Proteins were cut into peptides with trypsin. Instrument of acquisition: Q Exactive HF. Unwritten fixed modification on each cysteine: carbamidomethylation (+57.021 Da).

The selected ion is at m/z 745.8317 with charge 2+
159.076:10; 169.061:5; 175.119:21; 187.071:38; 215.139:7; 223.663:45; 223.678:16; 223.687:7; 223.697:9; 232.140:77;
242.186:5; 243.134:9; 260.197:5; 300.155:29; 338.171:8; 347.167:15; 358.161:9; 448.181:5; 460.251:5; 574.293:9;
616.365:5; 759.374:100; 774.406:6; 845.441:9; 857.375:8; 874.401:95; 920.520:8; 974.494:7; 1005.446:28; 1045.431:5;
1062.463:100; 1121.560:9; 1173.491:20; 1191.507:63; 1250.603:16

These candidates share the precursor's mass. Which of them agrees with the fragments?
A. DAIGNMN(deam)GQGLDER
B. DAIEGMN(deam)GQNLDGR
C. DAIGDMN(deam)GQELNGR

B; DAIEGMN(deam)GQNLDGR.

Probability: 0.99
Annotated peaks: 1062.46: y10; 759.37: y7; 874.40: y8; 232.14: y2; 1191.51: y11; 187.07: b2; 300.16: b3; 1005.45: y9; 175.12: y1; 1173.49: y11-H2O; 347.17: y3; 159.08: a2; 574.29: y5; 243.13: IE internal; 857.38: y8-NH3; 215.14: IE-CO internal; 1045.43: y10-NH3; 460.25: y4; 169.06: b2-H2O